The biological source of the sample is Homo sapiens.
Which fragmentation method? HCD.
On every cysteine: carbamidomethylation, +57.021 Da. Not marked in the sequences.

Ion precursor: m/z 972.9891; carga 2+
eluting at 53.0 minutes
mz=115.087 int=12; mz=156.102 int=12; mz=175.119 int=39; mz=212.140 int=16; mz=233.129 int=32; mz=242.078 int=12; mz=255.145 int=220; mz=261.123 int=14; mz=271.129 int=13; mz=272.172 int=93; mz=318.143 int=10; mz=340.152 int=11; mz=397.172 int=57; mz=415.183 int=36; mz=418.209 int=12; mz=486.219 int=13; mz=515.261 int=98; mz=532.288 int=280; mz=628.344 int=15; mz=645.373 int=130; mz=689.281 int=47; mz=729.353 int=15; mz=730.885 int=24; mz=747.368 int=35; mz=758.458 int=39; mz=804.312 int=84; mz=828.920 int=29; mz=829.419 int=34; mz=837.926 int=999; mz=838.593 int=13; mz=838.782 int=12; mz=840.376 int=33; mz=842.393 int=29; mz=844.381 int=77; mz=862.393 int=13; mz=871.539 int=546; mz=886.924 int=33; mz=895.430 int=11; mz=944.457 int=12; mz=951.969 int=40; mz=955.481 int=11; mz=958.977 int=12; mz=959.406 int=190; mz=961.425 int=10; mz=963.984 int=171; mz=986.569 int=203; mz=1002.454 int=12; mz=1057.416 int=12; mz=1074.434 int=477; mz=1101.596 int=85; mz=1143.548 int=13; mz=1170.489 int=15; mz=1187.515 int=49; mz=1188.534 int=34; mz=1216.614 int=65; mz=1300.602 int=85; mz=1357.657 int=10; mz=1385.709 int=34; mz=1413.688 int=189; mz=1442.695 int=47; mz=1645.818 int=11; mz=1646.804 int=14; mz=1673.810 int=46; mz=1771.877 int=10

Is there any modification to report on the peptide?
Yes, the peptide is modified: acetylation on the N-terminus.

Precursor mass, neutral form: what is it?
1943.964 Da, the result of (m/z minus 1.00728) times 2.

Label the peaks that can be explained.
mz,ion
175.12,y1+
272.17,y2+
532.29,y4+
645.37,y5+
758.46,y6+
871.54,y7+
986.57,y8+
1101.60,y9+
1216.61,y10+
837.93,y15++
156.10,b1+
271.13,b2+
415.18,b4+
486.22,b5+
729.35,b7+
844.38,b8+
959.41,b9+
1074.43,b10+
1187.52,b11+
1300.60,b12+
1413.69,b13+
1673.81,b15+
255.15,y2-NH3+
418.21,y3-NH3+
515.26,y4-NH3+
628.34,y5-NH3+
828.92,y15-H2O++
829.42,y15-NH3++
886.92,y16-NH3++
340.15,b3-H2O+
397.17,b4-H2O+
1057.42,b10-NH3+
1170.49,b11-NH3+
963.98,precursor-H2O++
233.13,internal-PY-CO
261.12,internal-PY

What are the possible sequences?
1. (ac)-LDSGASRDDDLLLPYPR - 99%